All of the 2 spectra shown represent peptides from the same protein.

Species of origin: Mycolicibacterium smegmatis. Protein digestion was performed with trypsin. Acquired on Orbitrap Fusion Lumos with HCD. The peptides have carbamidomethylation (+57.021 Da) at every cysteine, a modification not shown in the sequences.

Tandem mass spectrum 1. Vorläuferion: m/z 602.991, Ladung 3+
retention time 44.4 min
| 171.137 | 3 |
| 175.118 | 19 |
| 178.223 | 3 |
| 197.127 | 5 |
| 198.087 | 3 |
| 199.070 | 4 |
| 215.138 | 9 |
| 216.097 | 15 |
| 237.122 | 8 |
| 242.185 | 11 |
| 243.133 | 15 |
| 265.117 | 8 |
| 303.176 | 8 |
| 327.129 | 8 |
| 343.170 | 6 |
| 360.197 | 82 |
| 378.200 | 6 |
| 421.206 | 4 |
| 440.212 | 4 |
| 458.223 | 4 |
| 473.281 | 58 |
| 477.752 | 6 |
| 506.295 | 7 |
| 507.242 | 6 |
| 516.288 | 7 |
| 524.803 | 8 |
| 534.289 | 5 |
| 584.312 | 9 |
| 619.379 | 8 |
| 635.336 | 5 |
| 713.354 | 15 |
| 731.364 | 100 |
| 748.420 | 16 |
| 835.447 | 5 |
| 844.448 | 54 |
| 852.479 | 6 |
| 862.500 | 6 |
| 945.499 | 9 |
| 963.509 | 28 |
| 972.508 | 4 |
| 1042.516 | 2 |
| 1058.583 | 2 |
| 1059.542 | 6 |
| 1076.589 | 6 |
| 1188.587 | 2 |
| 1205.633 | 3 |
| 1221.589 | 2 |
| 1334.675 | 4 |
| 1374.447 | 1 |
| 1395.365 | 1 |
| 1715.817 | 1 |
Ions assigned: 175.12 [y1+], 303.18 [y2+], 360.20 [y3+], 473.28 [y4+], 731.36 [y6+], 844.45 [y7+], 972.51 [y8+], 1059.54 [y9+], 1188.59 [y10+], 242.19 [b2+], 506.30 [b4+], 619.38 [b5+], 748.42 [b6+], 835.45 [b7+], 963.51 [b8+], 1076.59 [b9+], 1205.63 [b10+], 1334.68 [b11+], 343.17 [y3-NH3+], 584.31 [y5-H2O+], 713.35 [y6-H2O+], 477.75 [y8-H2O++], 1042.52 [y9-NH3+], 945.50 [b8-H2O+], 1058.58 [b9-H2O+], 198.09 [int. SQ-H2O], 215.14 [int. LE-CO], 216.10 [int. SQ], 237.12 [int. TY-CO], 243.13 [int. LE], 265.12 [int. TY], 378.20 [int. TYL], 458.22 [int. LESQ], 507.24 [int. TYLE]
Possible peptides:
1. LKTYLESQLEELGQR [very strong]

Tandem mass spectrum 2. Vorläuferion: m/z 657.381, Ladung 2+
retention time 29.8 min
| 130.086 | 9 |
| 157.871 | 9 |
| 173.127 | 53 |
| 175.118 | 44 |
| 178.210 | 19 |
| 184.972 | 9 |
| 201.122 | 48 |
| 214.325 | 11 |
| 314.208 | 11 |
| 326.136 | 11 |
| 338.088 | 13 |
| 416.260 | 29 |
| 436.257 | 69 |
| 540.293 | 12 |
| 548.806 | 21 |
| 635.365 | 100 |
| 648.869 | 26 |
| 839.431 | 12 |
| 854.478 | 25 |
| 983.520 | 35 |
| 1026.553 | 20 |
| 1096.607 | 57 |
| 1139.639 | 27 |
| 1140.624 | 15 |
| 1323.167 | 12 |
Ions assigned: 175.12 [y1+], 416.26 [y3+], 436.26 [y7++], 201.12 [b2+], 314.21 [b3+], 1026.55 [b9+], 1139.64 [b10+], 854.48 [y7-NH3+], 983.52 [y8-NH3+], 1096.61 [y9-NH3+], 548.81 [y9-NH3++], 173.13 [a2+], 648.87 [parent-NH3++]
Possible peptides:
1. TVLEGRLEQLR [very strong]

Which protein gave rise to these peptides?
Cell wall synthesis protein Wag31 (wag31, A0R006).

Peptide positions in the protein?
TVLEGRLEQLR (213-223), LKTYLESQLEELGQR (233-247).

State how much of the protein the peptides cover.
The sequence coverage is 26 of 272 residues, equal to 10%.